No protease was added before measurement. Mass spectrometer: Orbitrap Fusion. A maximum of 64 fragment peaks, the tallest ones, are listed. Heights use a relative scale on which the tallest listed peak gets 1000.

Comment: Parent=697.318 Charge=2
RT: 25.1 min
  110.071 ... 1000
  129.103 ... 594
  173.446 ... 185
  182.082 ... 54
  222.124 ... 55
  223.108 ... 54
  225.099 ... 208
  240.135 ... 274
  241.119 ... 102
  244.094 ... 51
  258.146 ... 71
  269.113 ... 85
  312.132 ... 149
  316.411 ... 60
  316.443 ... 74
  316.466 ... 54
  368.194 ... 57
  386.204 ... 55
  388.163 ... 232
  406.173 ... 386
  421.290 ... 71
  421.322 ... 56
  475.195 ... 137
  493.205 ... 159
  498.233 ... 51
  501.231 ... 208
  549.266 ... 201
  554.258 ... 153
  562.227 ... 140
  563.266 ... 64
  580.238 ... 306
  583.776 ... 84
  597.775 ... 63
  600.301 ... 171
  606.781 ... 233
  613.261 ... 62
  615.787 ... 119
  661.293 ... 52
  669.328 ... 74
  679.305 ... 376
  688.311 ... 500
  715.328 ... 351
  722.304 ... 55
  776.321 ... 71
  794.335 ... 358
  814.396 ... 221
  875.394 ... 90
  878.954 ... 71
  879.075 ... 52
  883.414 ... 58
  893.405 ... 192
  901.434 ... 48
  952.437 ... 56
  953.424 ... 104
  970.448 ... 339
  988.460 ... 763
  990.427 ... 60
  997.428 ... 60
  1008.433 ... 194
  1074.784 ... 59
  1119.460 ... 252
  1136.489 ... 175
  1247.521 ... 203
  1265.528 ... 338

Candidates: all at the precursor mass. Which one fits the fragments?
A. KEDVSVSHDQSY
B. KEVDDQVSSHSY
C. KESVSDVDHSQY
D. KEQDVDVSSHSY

Candidate D: KEQDVDVSSHSY.

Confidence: 0.99
Labelled peaks: 110.071 (immonium H), 182.082 (y1), 225.099 (internal SH), 240.135 (b2-H2O), 241.119 (b2-NH3), 244.094 (internal QD), 258.146 (b2), 269.113 (y2), 312.132 (internal SSH), 368.194 (b3-H2O), 386.204 (b3), 388.163 (y3-H2O), 406.173 (y3), 475.195 (y4-H2O), 493.205 (y4), 501.231 (b4), 554.258 (b10-H2O++), 562.227 (y5-H2O), 563.266 (b10++), 580.238 (y5), 597.775 (b11-H2O++), 600.301 (b5), 606.781 (b11++), 661.293 (y6-H2O), 679.305 (y6), 688.311 (precursor-H2O++), 715.328 (b6), 776.321 (y7-H2O), 794.335 (y7), 814.396 (b7), 875.394 (y8-H2O), 883.414 (b8-H2O), 893.405 (y8), 901.434 (b8), 970.448 (b9-H2O), 988.460 (b9), 990.427 (y9-H2O), 1008.433 (y9), 1119.460 (y10-NH3), 1136.489 (y10), 1247.521 (y11-H2O), 1265.528 (y11)